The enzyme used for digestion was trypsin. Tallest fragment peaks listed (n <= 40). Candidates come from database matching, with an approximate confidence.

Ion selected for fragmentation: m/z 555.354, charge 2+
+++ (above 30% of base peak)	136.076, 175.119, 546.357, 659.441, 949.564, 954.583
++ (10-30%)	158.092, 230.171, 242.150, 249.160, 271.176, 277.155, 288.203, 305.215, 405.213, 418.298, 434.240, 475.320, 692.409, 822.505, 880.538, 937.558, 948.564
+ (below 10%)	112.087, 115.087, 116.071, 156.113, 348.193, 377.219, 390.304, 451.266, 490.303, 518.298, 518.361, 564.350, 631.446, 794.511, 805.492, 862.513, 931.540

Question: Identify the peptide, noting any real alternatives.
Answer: [TMTpro]-IGALYIR
Probability correct: 99%

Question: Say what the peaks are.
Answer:
112.087 imm(R-NH3)
136.076 imm(Y)
158.092 y1-NH3
175.119 y1
242.150 int GAL
249.160 int LY-CO
271.176 y2-NH3
277.155 int LY
288.203 y2
305.215 intact tag
348.193 int ALY
390.304 a1
405.213 int GALY
418.298 b1
434.240 y3-NH3
451.266 y3
475.320 b2
518.361 a3
546.357 b3
564.350 y4
631.446 a4
659.441 b4
692.409 y6
794.511 a5
822.505 b5

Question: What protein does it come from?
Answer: Selenocysteine lyase (SCLY, Q96I15), residues 265 to 271.

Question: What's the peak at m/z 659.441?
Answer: The annotation at m/z 659.441 is b4, which stands for the first 4 residues (IGAL), charge 1+.